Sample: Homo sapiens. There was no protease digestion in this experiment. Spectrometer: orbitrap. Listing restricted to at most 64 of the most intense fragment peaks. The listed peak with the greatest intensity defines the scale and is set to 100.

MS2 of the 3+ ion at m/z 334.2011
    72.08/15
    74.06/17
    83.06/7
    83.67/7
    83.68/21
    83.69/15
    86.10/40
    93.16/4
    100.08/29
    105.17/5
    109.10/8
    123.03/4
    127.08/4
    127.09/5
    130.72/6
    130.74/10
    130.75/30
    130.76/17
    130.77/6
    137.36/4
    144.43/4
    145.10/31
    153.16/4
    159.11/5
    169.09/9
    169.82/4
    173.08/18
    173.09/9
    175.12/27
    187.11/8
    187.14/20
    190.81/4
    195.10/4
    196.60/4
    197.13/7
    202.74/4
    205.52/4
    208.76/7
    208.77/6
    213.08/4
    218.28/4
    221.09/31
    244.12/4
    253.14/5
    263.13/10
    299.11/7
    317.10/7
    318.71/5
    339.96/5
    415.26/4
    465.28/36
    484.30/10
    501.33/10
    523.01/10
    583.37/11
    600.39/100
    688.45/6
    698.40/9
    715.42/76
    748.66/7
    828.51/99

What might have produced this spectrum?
{"ATLDVAVRR": "high, 99%"}

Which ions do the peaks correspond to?
600.39 -> y_5; 828.51 -> y_7; 715.42 -> y_6; 86.10 -> immonium L/I; 465.28 -> y_8++; 145.10 -> a_2; 175.12 -> y_1; 74.06 -> immonium T; 72.08 -> immonium V; 583.37 -> y_5-NH3; 501.33 -> y_4; 484.30 -> y_4-NH3; 173.09 -> b_2; 698.40 -> y_6-NH3